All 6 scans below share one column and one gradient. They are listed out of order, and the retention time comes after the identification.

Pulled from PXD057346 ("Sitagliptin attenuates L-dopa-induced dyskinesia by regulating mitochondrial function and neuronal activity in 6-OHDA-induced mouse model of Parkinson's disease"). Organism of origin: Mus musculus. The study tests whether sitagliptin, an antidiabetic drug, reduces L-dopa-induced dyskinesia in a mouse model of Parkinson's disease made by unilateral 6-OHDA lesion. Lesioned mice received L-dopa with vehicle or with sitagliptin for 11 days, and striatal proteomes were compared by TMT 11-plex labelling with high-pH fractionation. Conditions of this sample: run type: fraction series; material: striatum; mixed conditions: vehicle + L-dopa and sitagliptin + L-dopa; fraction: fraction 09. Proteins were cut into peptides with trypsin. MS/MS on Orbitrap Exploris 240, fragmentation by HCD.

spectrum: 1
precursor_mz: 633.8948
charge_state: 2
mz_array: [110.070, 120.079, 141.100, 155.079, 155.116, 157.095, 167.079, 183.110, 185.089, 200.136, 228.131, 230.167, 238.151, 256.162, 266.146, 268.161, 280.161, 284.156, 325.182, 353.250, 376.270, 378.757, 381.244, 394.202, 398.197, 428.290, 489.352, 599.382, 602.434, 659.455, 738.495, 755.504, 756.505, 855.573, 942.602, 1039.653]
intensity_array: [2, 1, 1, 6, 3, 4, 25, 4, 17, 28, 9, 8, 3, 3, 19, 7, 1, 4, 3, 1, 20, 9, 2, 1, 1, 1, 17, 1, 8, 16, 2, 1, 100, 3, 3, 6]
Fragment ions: 376.27: y1 +K(+229.16), 489.35: y2 +L, 602.43: y3 +L, 659.46: y4 +G, 756.51: y5 +P, 378.76: y5^2+, 855.57: y6 +V, 428.29: y6^2+, 942.60: y7 +S, 1039.65: y8 +P, 228.13: b2 +NL, 325.18: b3 +P, 394.20: b4-18, 200.14: a2, 155.08: int. PG, 157.10: int. PS-28, 167.08: int. PS-18, 185.09: int. PS, 266.15: int. PSV-18, 268.16: int. PGL, 284.16: int. PSV, 381.24: int. PGLL, 230.17: whole tag
Peptide: NLPSVPGLLK(+229.16) - 0.99
RT: 72.5 min

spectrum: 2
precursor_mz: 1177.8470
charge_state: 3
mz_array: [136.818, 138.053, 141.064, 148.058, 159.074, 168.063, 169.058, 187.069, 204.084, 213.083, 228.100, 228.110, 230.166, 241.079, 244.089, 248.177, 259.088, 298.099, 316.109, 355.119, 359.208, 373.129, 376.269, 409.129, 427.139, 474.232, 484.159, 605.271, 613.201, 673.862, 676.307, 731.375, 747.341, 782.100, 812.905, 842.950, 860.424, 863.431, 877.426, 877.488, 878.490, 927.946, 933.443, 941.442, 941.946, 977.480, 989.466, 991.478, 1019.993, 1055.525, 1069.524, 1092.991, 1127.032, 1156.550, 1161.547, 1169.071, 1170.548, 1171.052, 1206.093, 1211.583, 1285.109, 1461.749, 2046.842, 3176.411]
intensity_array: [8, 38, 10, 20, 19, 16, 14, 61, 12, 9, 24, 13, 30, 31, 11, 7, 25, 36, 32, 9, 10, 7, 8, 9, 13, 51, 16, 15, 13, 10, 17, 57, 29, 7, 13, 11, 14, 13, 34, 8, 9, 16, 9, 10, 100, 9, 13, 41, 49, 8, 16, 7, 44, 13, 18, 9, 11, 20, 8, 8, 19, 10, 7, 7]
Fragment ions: 148.06: y1 +E, 359.21: b1 +(+229.16)-E, 474.23: b2 +D, 605.27: b3 +M, 676.31: b4 +A, 747.34: b5 +A, 860.42: b6 +L, 989.47: b7 +E, 673.86: b8^2+ +K(+229.16), 1461.75: b9 +D, 731.38: b9^2+, 812.91: b10^2+ +Y, 877.43: b11^2+ +E, 941.95: b12^2+ +E, 991.48: b13^2+ +V, 1019.99: b14^2+ +G, 1069.52: b15^2+ +V, 1127.03: b16^2+ +D, 1170.55: b17^2+ +S, 259.09: y2-18, 316.11: y3-18, 1161.55: b17-18^2+, 159.07: int. EG-28, 169.06: int. EG-18, 187.07: int. EG, 244.09: int. GEG, 373.13: int. EGEG, 230.17: whole tag, 1171.05: b17^2+ M+1
Peptide: (+229.16)-EDMAALEK(+229.16)DYEEVGVDSVEGEGEEEGEE - 0.99
RT: 93.0 min

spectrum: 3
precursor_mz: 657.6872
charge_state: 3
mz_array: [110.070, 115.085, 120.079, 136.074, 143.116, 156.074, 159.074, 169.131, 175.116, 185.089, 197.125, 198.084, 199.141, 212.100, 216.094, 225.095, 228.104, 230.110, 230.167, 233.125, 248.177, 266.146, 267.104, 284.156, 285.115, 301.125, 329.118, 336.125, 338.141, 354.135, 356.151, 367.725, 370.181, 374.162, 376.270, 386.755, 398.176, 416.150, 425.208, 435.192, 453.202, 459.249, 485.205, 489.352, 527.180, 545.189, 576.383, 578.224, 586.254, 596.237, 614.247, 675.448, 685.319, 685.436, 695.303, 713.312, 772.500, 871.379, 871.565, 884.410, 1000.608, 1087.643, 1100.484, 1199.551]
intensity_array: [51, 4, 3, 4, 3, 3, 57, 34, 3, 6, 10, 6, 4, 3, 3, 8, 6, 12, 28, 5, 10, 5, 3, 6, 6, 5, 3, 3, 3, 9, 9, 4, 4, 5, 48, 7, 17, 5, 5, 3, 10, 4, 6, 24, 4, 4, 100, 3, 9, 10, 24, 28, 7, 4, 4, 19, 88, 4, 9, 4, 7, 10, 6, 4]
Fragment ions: 376.27: y1 +K(+229.16), 489.35: y2 +L, 576.38: y3 +S, 675.45: y4 +V, 772.50: y5 +P, 386.76: y5^2+, 871.57: y6 +V, 1000.61: y7 +E, 1087.64: y8 +S, 159.07: b2 +SA, 230.11: b3 +A, 374.16: b5 +SG, 884.41: b9, 1100.48: b11 +SE, 1199.55: b12 +V, 212.10: b3-18, 356.15: b5-18, 169.13: int. VP-28, 197.13: int. VP, 198.08: int. ASG-18, 216.09: int. ASG, 225.10: int. HS, 266.15: int. PVS-18, 284.16: int. PVS, 301.13: int. YH, 336.13: int. HSE-18, 354.14: int. HSE, 398.18: int. PYH, 453.20: int. HSEV, 485.21: int. PYHS, 614.25: int. PYHSE, 713.31: int. PYHSEV, 110.07: imm(H), 136.07: imm(Y), 230.17: whole tag
Peptide: SAASGIPYHSEVPVSLK(+229.16) - 0.99
RT: 54.4 min

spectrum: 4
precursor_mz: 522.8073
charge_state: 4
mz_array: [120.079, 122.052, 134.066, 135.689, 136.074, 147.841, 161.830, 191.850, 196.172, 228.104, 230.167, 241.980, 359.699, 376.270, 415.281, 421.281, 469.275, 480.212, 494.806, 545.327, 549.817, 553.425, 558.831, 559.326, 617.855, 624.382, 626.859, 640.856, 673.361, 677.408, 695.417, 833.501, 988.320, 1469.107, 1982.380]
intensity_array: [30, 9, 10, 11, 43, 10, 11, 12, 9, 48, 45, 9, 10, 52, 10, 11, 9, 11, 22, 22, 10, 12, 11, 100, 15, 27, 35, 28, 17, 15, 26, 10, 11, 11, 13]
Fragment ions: 376.27: y1 +K(+229.16), 624.38: y3 +TF, 695.42: y4 +A, 494.81: b5^2+, 559.33: b6^2+ +E, 640.86: b7^2+ +Y, 677.41: y4-18, 421.28: b4-18^2+, 415.28: int. K(+229.16)G, 673.36: int. GK(+229.16)EE, 120.08: imm(F), 136.07: imm(Y), 230.17: whole tag
Peptide: SK(+229.16)GK(+229.16)EEYIATFK(+229.16) - 0.99
RT: 46.2 min

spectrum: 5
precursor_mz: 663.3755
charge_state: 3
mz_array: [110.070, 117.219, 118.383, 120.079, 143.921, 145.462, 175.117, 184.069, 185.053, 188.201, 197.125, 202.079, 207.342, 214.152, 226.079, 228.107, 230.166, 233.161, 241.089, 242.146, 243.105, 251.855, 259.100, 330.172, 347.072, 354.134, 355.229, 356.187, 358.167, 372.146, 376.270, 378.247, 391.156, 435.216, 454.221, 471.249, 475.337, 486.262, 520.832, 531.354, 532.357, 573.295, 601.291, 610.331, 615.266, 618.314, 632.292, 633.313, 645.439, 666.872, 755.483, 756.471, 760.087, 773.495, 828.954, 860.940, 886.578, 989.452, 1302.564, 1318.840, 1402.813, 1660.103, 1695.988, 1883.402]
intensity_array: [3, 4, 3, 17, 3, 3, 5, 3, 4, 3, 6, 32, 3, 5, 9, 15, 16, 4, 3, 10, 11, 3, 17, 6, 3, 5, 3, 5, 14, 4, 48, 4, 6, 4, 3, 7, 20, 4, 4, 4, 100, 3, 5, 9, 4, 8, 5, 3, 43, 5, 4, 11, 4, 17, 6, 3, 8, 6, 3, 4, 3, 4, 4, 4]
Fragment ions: 376.27: y1 +K(+229.16), 475.34: y2 +V, 532.36: y3 +G, 645.44: y4 +I, 773.50: y5 +Q, 886.58: y6 +L, 202.08: b2 +NS, 259.10: b3 +G, 358.17: b4 +V, 471.25: b5 +L, 618.31: b6 +F, 989.45: b9 +ENQ, 756.47: y5-17, 184.07: b2-18, 185.05: b2-17, 241.09: b3-18, 454.22: b5-17, 601.29: b6-17, 330.17: a4, 214.15: int. QL-28, 242.15: int. QL, 243.11: int. NQ, 354.13: int. ENQ-18, 355.23: int. QLL, 356.19: int. NQL, 372.15: int. ENQ, 391.16: int. FEN, 120.08: imm(F), 230.17: whole tag
Peptide: NSGVLFENQLLQIGVK(+229.16) - 0.99
RT: 98.8 min

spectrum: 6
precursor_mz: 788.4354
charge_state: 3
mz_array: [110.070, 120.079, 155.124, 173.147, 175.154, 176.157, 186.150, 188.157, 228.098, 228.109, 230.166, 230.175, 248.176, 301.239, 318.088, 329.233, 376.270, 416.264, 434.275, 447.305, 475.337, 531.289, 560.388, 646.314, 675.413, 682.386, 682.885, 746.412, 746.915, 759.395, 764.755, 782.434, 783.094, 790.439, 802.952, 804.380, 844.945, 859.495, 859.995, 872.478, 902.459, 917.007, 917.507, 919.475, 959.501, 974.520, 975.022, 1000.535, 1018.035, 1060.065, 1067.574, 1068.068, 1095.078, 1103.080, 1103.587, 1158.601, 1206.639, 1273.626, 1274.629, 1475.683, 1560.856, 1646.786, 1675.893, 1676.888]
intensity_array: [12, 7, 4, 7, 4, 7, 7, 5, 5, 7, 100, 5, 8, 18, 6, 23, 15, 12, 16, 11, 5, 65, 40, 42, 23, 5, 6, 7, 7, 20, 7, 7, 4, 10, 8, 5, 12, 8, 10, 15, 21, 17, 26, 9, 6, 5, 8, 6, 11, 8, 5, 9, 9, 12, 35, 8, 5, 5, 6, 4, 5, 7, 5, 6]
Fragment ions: 447.31: y2 +K(+229.16)A, 560.39: y3 +I, 675.41: y4 +D, 790.44: y5 +D, 919.48: y6 +E, 682.39: y8^2+ +SK(+229.16), 746.41: y9^2+ +Q, 802.95: y10^2+ +I, 859.50: y11^2+ +I, 917.01: y12^2+ +D, 974.52: y13^2+ +N(+0.98), 1018.04: y14^2+ +S, 329.23: b1 +(+229.16)-V, 416.26: b2 +S, 531.29: b3 +N(+0.98), 646.31: b4 +D, 759.40: b5 +I, 872.48: b6 +I, 1000.54: b7 +Q, 844.95: b11^2+, 902.46: b12^2+ +D, 301.24: a1, 782.43: p-18^3+, 318.09: int. SN(+0.98)D, 230.17: whole tag, 682.89: y8^2+ M+1, 746.92: y9^2+ M+1, 860.00: y11^2+ M+1, 917.51: y12^2+ M+1, 975.02: y13^2+ M+1
Peptide: (+229.16)-VSN(+0.98)DIIQSK(+229.16)EDDIK(+229.16)A - 0.99
RT: 67.2 min